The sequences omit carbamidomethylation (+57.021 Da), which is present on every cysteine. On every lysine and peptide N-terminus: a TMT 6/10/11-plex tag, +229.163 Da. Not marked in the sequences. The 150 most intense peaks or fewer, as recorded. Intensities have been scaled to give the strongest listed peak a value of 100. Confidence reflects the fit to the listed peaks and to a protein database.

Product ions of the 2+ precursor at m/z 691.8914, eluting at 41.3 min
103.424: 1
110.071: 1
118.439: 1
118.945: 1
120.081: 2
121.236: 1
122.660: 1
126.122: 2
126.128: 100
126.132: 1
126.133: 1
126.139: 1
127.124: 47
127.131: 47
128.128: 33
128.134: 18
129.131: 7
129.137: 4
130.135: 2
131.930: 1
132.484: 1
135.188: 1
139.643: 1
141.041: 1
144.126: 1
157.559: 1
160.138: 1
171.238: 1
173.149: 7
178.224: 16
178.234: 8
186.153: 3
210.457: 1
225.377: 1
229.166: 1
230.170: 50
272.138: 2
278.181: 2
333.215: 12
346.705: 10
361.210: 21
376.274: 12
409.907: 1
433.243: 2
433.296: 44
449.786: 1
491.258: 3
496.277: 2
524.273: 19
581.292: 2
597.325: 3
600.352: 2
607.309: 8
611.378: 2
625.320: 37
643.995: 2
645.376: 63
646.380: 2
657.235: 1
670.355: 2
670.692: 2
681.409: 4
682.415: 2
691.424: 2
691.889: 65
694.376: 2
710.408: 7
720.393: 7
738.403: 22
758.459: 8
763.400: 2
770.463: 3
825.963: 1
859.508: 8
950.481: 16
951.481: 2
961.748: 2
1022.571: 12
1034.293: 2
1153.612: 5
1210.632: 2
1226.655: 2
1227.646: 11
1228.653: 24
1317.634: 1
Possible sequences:
1. MYTLPDGK: almost certain
Theoretical neutral mass: 1381.7681 Da | Precursor mass error: +0.1 ppm | Share of listed intensity explained: 82% | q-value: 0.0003 | Source protein: Actin-related protein T3 (Actrt3, D4ABA6) | Order not fixed by the main ion series: P5-D6
Ion assignments:
ion	m/z
reporter	126.122
reporter	126.128
reporter	126.132
reporter	126.133
reporter	127.124
reporter	127.131
reporter	128.128
reporter	128.134
reporter	129.131
reporter	129.137
reporter	130.135
cleaved tag	230.170
a1	333.215
b1	361.210
y1	376.274
y2	433.296
a2	496.277
b2	524.273
a3	597.325
b3-H2O	607.309
b3	625.320
y4	645.376
y4 M+1	646.380
parent 2+	691.889
a4	710.408
b4-H2O	720.393
b4	738.403
y5	758.459
y6	859.508
b6	950.481
b6 M+1	951.481
y7	1022.571

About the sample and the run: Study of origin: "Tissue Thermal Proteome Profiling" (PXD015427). Material from Rattus norvegicus was analysed. Enzymatic digestion was performed using trypsin. Spectra from Q Exactive, fragmentation method HCD.